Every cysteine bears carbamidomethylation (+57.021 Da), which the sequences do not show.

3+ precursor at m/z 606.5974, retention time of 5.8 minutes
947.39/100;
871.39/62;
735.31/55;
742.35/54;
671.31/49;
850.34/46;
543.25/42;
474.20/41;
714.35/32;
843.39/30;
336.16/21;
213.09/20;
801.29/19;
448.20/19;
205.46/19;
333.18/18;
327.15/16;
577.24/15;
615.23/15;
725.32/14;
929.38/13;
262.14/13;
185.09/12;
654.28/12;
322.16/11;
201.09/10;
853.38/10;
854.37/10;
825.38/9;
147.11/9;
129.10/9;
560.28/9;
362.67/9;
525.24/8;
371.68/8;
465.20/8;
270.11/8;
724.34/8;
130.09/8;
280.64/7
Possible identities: {"QREEQAEPDGTEDADK": "very high, 99%"}
PTMs: none
Calculated mass: 1816.7711 Da
Precursor mass error: -0.4 ppm
Precursor neutral mass: 1816.770 Da
Ion assignments: 129.10 (y1-H2O), 130.09 (y1-NH3), 147.11 (y1), 185.09 (internal-PD-CO), 201.09 (internal-AE), 213.09 (internal-PD), 262.14 (y2), 270.11 (internal-PDG), 327.15 (b5-H2O++), 333.18 (y3), 336.16 (b5++), 362.67 (b6-H2O++), 371.68 (b6++), 448.20 (y4), 465.20 (y9-H2O++), 474.20 (y9++), 525.24 (b4-H2O), 543.25 (b4), 577.24 (y5), 615.23 (internal-PDGTED), 654.28 (b5-NH3), 671.31 (b5), 714.35 (a6), 724.34 (b6-H2O), 725.32 (b6-NH3), 735.31 (y7), 742.35 (b6), 843.39 (a7), 850.34 (y8), 853.38 (b7-H2O), 854.37 (b7-NH3), 871.39 (b7), 929.38 (y9-H2O), 947.39 (y9)

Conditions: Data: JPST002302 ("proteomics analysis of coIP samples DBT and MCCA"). Sample organism: Mus musculus. Enzyme used for proteolysis: trypsin. MS2 spectra: HCD, acquired on Q Exactive.